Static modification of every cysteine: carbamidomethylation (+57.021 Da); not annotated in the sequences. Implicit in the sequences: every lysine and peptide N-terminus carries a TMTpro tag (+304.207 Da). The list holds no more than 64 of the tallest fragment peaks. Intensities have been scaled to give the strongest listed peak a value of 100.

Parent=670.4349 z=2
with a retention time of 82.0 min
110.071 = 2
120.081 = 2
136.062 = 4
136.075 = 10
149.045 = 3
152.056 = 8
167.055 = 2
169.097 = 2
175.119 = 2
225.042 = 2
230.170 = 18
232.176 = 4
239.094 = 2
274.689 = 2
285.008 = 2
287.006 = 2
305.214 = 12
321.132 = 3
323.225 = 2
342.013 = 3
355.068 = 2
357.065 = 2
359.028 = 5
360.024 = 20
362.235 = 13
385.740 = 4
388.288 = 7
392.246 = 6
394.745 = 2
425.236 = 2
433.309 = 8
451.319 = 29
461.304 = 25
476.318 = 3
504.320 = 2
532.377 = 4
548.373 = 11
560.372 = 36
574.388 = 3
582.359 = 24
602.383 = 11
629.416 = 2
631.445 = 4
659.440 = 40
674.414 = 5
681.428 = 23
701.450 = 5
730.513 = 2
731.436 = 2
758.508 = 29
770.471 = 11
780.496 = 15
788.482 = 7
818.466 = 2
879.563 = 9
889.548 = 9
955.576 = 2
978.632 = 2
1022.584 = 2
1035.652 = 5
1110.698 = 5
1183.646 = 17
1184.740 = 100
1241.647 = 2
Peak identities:
| m/z | ion |
|---|---|
| 305.214 | cleaved tag |
| 362.235 | b1 |
| 433.309 | a2 |
| 451.319 | y1 |
| 461.304 | b2 |
| 532.377 | a3 |
| 560.372 | b3 |
| 582.359 | y2 |
| 631.445 | a4 |
| 659.440 | b4 |
| 681.428 | y3 |
| 730.513 | a5 |
| 758.508 | b5 |
| 780.496 | y4 |
| 879.563 | y5 |
| 889.548 | b6 |
| 978.632 | y6 |
Potential peptides:
1) GVVVVMK, confident
Modified residues: only the fixed ones
Molecular formula: C49[13C]14H112N10[15N]4O14S
Precursor mass error: -0.1 ppm
Intensity explained: 47%
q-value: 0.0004
Organism: Mus musculus
Order not shown by the fragments: none

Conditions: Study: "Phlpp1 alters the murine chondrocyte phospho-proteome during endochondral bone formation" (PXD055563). The sample analysed here came from Mus musculus. Proteins were cut into peptides with trypsin. What were the spectra measured on? Orbitrap Fusion Lumos.